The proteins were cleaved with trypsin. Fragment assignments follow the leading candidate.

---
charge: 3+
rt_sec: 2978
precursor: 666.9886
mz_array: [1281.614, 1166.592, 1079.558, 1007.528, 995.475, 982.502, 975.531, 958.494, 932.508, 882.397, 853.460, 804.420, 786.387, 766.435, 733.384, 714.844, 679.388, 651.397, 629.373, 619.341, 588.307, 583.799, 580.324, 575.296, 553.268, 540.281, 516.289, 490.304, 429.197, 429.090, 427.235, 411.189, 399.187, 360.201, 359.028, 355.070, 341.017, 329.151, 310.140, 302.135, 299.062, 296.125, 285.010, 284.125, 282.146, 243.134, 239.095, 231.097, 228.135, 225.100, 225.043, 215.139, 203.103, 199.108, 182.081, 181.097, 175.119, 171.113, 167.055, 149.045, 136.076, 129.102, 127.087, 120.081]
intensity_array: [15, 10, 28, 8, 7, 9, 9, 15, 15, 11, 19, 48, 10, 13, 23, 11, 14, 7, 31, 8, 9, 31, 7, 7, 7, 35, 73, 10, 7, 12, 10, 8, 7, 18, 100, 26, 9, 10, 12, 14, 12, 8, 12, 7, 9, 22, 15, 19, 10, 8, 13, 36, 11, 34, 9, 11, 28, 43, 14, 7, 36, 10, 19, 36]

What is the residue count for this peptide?
19 residues.

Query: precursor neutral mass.
1997.944 Da, the result of (m/z minus 1.00728) times 3.

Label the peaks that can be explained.
y1 +R = 175.119, y3 +AN = 360.201, y5 +GV = 516.289, y6 +I = 629.373, y7 +H = 766.435, y8 +S = 853.460, y8^2 = 427.235, y9 +E = 982.502, y10 +P = 1079.558, y10^2 = 540.281, y11 +S = 1166.592, y11^2 = 583.799, y12 +D = 1281.614, y13^2 +F = 714.844, b2 +TP = 199.108, b4 +TE = 429.197, b2-H2O = 181.097, b3-H2O = 282.146, b4-H2O = 411.189, b6-H2O = 553.268, a2 = 171.113, internal TE-CO = 203.103, internal SH = 225.100, internal GVA = 228.135, internal TE = 231.097, internal TEA-H2O = 284.125, internal TEA = 302.135, internal PTEA = 399.187, imm. F = 120.081

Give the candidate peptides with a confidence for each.
TPTEAAFDSPESHIGVANR
Probability: 99%

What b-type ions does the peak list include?
b2 and b4.